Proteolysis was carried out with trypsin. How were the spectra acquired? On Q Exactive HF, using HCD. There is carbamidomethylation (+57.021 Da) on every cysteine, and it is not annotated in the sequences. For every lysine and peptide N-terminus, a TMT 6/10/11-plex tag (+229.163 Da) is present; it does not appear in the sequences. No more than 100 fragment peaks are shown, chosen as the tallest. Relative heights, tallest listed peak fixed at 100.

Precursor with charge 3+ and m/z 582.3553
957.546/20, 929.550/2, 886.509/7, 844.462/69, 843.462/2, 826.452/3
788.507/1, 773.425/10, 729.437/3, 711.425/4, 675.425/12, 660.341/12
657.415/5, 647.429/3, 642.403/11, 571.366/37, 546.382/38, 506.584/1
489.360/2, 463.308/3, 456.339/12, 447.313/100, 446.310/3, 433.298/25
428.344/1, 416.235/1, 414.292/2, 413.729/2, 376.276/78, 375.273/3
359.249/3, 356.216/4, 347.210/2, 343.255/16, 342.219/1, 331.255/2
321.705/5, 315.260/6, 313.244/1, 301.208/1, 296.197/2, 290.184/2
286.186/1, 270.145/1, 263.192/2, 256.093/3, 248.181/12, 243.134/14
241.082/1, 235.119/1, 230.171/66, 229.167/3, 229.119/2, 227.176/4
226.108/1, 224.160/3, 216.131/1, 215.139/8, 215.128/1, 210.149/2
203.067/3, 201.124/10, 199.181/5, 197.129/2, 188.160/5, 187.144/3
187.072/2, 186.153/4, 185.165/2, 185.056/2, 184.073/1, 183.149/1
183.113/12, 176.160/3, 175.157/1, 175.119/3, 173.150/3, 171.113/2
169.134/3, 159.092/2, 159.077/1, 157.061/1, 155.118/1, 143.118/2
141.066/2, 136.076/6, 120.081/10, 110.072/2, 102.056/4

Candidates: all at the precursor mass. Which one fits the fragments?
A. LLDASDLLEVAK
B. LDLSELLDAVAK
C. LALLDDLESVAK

Answer: A
Compare the matched b and y ions: 13 for A, 6 for B and 6 for C.

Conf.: near certain, 99%
Fragment matches: 376.276 y1, 447.313 y2, 224.160 y2++, 546.382 y3, 675.425 y4, 788.507 y5, 343.255 b1, 456.339 b2, 571.366 b3, 642.403 b4, 729.437 b5, 844.462 b6, 957.546 b7, 359.249 y1-NH3, 657.415 y4-H2O, 711.425 b5-H2O, 826.452 b6-H2O, 315.260 a1, 428.344 a2, 929.550 a7, 141.066 internal AS-H2O, 143.118 internal VA-CO, 159.077 internal AS, 171.113 internal VA, 185.056 internal SD-H2O, 187.072 internal DA, 199.181 internal LL-CO, 201.124 internal LD-CO, 203.067 internal SD, 215.139 internal LE-CO, 227.176 internal LL, 229.119 internal LD, 243.134 internal LE, 356.216 internal LLE, 102.056 imm. E, 230.171 cleaved tag